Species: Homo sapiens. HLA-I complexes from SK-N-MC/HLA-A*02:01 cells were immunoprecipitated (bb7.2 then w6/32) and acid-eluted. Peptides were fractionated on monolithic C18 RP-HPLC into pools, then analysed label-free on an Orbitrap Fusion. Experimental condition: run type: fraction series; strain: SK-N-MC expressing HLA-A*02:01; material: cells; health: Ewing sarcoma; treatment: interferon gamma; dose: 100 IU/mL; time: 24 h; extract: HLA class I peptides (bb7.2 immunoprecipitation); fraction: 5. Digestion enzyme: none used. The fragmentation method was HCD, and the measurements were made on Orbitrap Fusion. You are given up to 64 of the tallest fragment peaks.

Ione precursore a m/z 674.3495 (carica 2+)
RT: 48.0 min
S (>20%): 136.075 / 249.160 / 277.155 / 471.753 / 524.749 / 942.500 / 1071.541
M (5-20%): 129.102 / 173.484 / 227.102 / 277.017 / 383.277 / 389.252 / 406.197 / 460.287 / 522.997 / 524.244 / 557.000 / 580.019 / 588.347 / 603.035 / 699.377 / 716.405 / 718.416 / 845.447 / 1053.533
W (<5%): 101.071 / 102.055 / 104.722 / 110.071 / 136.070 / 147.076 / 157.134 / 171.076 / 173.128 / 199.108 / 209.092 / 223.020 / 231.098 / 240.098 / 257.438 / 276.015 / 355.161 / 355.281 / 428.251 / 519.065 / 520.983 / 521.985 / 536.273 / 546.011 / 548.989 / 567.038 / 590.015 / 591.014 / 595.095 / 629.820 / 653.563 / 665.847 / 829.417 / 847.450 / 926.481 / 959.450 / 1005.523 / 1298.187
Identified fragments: 389.252 y_3+ | 460.287 y_4+ | 588.347 y_5+ | 716.405 y_6+ | 845.447 y_7+ | 942.500 y_8+ | 471.753 y_8++ | 1071.541 y_9+ | 536.273 y_9++ | 277.155 b_2+ | 406.197 b_3+ | 959.450 b_8+ | 699.377 y_6-NH3+ | 1053.533 y_9-H2O+ | 249.160 a_2+ | 199.108 internal EP-CO | 209.092 internal EP-H2O | 227.102 internal EP | 355.161 internal PEQ | 101.071 Q immonium | 102.055 E immonium | 136.075 Y immonium
Match: YLEPEQQARTL - 0.99
Modifications: none; Molecular formula: C59H94N16O20; Residues the ladder does not order: Y1-L2, R9-L11